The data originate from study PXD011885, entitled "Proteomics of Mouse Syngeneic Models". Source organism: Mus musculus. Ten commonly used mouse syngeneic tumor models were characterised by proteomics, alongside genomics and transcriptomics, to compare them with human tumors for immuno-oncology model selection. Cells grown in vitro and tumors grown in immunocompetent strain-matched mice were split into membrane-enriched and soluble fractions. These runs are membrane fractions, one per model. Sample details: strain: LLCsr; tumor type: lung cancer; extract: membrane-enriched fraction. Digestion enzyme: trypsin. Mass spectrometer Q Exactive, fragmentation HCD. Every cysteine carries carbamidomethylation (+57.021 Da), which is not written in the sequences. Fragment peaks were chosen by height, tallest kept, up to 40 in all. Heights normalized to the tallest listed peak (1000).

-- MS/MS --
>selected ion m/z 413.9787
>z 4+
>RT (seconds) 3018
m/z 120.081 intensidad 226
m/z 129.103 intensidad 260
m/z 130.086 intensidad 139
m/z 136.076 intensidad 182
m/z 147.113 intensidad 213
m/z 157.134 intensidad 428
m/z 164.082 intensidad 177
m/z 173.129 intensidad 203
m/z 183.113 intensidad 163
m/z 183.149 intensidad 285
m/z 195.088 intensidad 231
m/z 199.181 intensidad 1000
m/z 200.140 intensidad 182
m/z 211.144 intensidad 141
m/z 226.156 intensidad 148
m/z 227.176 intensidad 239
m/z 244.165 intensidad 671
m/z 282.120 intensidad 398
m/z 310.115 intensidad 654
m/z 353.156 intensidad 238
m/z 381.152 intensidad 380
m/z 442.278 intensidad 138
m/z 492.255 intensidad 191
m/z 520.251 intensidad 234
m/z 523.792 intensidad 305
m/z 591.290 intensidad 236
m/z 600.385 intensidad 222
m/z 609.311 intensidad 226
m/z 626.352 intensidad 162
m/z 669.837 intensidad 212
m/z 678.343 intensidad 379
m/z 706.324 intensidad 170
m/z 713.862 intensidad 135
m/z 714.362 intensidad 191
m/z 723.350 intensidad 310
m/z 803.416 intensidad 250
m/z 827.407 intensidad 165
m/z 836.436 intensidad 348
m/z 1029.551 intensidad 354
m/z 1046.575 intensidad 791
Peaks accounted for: {"y1": 147.113, "y2": 244.165, "y5": 609.311, "y6": 723.350, "y7": 836.436, "y9": 1046.575, "y9^2+": 523.792, "y12^2+": 678.343, "y13^2+": 713.862, "b2": 227.176, "y1-H2O": 129.103, "y1-NH3": 130.086, "y2-H2O": 226.156, "y6-NH3": 706.324, "y9-NH3": 1029.551, "y12-NH3^2+": 669.837, "a2": 199.181, "internal-PI-CO": 183.149, "internal-GH": 195.088, "internal-PI": 211.144, "internal-N(deam)GH": 310.115, "internal-AN(deam)GH": 381.152, "y13^2+ isotope": 714.362}
Possible identities:
1) LLAN(deam)GHPILNNNHPK | 95%
Elemental formula: C73H117N23O21 | Calculated mass: 1651.8794 Da | Error: +3.8 ppm | Explained intensity: 67% | Bond coverage: 8 of 14 | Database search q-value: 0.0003 | Precursor neutral mass: 1651.886 Da